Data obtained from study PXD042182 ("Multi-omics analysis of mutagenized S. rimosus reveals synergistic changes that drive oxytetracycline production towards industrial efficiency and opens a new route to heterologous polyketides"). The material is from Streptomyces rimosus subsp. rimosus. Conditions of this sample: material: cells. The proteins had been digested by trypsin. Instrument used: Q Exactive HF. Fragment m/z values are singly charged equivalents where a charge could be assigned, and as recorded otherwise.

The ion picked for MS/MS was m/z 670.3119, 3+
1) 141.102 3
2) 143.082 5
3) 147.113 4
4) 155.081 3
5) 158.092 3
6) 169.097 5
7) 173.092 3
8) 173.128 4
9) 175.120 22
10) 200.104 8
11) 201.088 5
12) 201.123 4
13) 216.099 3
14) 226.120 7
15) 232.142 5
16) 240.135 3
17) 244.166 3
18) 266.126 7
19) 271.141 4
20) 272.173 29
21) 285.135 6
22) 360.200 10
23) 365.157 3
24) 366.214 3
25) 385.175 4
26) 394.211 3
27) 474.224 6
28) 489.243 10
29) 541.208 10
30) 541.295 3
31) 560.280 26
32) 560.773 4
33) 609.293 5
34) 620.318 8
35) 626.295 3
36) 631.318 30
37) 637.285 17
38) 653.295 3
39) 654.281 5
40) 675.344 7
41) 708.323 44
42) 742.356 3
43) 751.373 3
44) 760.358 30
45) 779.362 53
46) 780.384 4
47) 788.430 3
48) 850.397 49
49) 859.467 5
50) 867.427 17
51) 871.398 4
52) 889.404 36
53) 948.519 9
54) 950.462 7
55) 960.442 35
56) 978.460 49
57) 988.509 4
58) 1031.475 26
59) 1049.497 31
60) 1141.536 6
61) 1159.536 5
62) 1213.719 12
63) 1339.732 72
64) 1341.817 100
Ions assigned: 175.120 -> y1 +R; 232.142 -> y2 +G; 360.200 -> y3 +Q; 489.243 -> y4 +E; 560.280 -> y5 +A; 631.318 -> y6 +A; 760.358 -> y7 +E; 889.404 -> y8 +E; 960.442 -> y9 +A; 1031.475 -> y10 +A; 1159.536 -> y11 +Q; 266.126 -> b2 +HQ; 474.224 -> b4 +HA; 637.285 -> b5 +Y; 708.323 -> b6 +A; 779.362 -> b7 +A; 850.397 -> b8 +A; 978.460 -> b9 +Q; 1049.497 -> b10 +A; 560.773 -> b11(2+) +A; 158.092 -> y1-NH3; 742.356 -> y7-H2O; 871.398 -> y8-H2O; 1141.536 -> y11-H2O; 385.175 -> b3-H2O; 609.293 -> a5; 950.462 -> a9; 143.082 -> int(AA); 173.092 -> int(AE-CO); 200.104 -> int(AQ); 201.088 -> int(AE); 271.141 -> int(AAQ)
Sequence: HQHAYAAAQAAEEAAEQGR
Probability correct: 99%
Modified residues: none
Calculated mass: 2007.9147 Da
Error: -0.4 ppm
Measured neutral mass: 2007.914 Da
Stretches of unproven order: H1-Q2, H3-A4